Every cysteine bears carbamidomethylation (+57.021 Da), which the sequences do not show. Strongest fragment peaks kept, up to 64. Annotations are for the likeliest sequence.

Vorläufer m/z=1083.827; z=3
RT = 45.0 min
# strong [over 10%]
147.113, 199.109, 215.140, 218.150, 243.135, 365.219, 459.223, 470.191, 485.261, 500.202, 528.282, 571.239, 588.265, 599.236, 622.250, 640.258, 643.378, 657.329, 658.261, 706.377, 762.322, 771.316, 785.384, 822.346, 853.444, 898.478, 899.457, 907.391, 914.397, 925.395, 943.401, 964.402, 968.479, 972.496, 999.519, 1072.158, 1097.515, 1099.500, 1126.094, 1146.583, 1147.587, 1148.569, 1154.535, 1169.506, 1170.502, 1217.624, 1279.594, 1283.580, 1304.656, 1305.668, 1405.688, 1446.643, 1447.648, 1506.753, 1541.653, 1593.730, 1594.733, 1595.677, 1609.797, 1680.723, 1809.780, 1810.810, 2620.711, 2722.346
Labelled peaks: [(147.113, "y1 +K"), (218.150, "y2 +A"), (365.219, "y3 +F"), (528.282, "y4 +Y"), (657.329, "y5 +E"), (785.384, "y6 +Q"), (898.478, "y7 +I"), (999.519, "y8 +T"), (1146.583, "y9 +F"), (1217.624, "y10 +A"), (1304.656, "y11 +S"), (1405.688, "y12 +T"), (1506.753, "y13 +T"), (199.109, "b2 +TP"), (500.202, "b5 +EGD"), (571.239, "b6 +A"), (658.261, "b7 +S"), (943.401, "b10 +PST"), (1169.506, "b12 +PE"), (640.258, "b7-H2O"), (925.395, "b10-H2O"), (470.191, "internal PEEN"), (599.236, "internal PEENE"), (1147.587, "y9 13C"), (1170.502, "b12 13C"), (1305.668, "y11 13C")]
Shortlist: {"TPEGDASPSTPEENETTTTSAFTIQEYFAK": "very high, 99%"}
Modified residues: none; Elemental formula: C140H209N33O56; Theoretical neutral mass: 3248.4521 Da; Intensity explained: 49%; Backbone bonds with an ion: 19 of 29; Protein: PIN2/TERF1-interacting telomerase inhibitor 1 (PINX1, Q96BK5); Position in protein: 155-184; Species: Homo sapiens; Observed mass: 3248.459 Da

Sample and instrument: Species: Homo sapiens. Digest: trypsin. Dissociation method: HCD.